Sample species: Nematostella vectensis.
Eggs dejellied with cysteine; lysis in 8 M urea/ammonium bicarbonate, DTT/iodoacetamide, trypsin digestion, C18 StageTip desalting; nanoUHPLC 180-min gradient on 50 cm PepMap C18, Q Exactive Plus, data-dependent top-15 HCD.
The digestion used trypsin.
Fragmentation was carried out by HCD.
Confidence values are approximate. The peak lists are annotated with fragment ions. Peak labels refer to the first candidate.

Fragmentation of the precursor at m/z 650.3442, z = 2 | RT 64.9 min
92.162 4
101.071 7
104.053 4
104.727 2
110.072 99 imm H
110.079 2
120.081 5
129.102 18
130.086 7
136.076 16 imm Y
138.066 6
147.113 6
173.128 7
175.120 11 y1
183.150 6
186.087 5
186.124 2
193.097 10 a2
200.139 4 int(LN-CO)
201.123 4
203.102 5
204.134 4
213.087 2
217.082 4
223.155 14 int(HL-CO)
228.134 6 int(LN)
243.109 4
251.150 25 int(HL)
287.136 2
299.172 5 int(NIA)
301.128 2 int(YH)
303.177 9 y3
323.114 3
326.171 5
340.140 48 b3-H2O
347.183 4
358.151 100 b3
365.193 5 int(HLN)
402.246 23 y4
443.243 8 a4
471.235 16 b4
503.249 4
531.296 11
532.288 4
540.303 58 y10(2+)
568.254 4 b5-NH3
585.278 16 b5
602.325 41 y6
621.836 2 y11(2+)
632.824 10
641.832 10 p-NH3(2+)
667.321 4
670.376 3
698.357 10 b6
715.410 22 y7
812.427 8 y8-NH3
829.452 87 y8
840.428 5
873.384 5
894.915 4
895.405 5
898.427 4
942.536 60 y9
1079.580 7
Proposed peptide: GYHLNIAEVGAR
Chance of being right: 0.99
Molecular formula: C57H90N18O17
Calculated monoisotopic mass: 1298.6731 Da
Precursor error: +0.5 ppm
Intensity explained: 80%
Backbone bonds with an ion: 9 of 11
Protein: Vitellogenin (NEMVEDRAFT_v1g205229, A7S177)
Residues: 756-767
Taxon: Nematostella vectensis
Measured neutral mass: 1298.674 Da
Stretches of unproven order: A7-E8, G10-A11